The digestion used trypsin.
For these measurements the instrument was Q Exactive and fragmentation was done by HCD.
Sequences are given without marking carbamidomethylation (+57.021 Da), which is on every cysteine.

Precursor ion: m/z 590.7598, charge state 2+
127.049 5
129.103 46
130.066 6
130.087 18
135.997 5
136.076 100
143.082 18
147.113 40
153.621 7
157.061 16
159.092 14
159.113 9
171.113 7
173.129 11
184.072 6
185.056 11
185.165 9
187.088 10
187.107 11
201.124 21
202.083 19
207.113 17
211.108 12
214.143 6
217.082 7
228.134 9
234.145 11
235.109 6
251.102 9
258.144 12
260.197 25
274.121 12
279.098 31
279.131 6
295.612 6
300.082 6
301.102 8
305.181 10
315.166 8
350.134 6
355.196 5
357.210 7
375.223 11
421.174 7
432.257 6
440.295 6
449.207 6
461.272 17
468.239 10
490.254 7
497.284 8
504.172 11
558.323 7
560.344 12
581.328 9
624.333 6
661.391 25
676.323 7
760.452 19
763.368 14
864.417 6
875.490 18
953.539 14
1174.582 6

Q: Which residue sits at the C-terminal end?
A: Lysine, i.e. K.

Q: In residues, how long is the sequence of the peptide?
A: The peptide is 10 residues long.

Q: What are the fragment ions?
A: 129.103 -> y1-18, 147.113 -> y1, 260.197 -> y2, 202.083 -> b2, 130.087 -> y1-17, 159.092 -> imm(W), 763.368 -> y6, 504.172 -> internal SWDD, 185.056 -> b2-17, 375.223 -> y3, 676.323 -> y5, 490.254 -> y4, 357.210 -> y3-18, 864.417 -> y7, 300.082 -> b3-17, 184.072 -> b2-18

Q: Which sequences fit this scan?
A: SNDTSWDDIK, 0.99

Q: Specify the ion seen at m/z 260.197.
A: m/z 260.197 corresponds to y2, i.e. the last 2 residues (IK), charge 1+.

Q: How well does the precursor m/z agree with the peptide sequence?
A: The theoretical m/z is 590.7595, which gives an error of +0.6 ppm.

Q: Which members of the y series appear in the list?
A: y1, y2, y3, y4, y5, y6 and y7.

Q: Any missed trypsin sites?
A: None were missed.